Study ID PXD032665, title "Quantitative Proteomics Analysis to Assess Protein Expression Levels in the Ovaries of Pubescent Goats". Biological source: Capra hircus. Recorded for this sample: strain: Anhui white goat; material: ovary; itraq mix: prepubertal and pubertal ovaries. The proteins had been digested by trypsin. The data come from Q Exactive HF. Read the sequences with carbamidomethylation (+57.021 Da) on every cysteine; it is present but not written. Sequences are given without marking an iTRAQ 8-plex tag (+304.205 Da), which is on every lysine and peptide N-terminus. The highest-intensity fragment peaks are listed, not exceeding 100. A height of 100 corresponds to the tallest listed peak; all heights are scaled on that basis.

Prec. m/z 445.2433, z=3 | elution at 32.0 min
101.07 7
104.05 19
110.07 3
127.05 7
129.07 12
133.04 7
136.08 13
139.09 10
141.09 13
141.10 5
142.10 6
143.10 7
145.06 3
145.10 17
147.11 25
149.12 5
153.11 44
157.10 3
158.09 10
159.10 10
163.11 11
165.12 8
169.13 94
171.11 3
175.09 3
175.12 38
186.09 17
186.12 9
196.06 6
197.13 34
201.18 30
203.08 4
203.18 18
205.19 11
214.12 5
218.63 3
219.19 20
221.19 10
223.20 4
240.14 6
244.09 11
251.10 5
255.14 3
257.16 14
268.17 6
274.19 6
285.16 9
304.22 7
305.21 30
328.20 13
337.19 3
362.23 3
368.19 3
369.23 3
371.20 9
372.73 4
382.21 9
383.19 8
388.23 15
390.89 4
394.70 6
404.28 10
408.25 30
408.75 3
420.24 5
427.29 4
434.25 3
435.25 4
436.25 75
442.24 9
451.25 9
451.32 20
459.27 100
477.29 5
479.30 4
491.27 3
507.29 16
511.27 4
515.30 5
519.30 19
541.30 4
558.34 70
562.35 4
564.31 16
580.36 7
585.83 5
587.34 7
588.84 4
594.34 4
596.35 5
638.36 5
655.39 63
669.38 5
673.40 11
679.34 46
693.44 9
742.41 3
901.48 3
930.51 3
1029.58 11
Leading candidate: MAGDPVANVR - high
Modifications: only the fixed ones | Chemical formula: C49[13C]7H96N17[15N]O17S | Monoisotopic mass: 1332.7127 Da | Precursor error: -3.4 ppm | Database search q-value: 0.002 | Protein match: Protein phosphatase 2 scaffold subunit Aalpha (PPP2R1A, A0A8C2R6Y7) | Neutral mass: 1332.708 Da | Stretches of unproven order: none
Peaks accounted for: 101.07 is internal-AG-CO; 104.05 is M immonium; 129.07 is internal-AG; 158.09 is y1-NH3; 169.13 is internal-PV-CO; 171.11 is internal-VA; 175.12 is y1; 186.09 is internal-AN; 186.12 is internal-NV-CO; 197.13 is internal-PV; 214.12 is internal-NV; 244.09 is internal-AGD; 257.16 is y2-NH3; 268.17 is internal-PVA; 274.19 is y2; 285.16 is internal-VAN; 328.20 is y6^2; 371.20 is y3-NH3; 383.19 is internal-DPVA; 388.23 is y3; 436.25 is b1; 442.24 is y4-NH3; 459.27 is y4; 479.30 is a2; 507.29 is b2; 558.34 is y5; 564.31 is b3; 638.36 is y6-NH3; 655.39 is y6; 679.34 is b4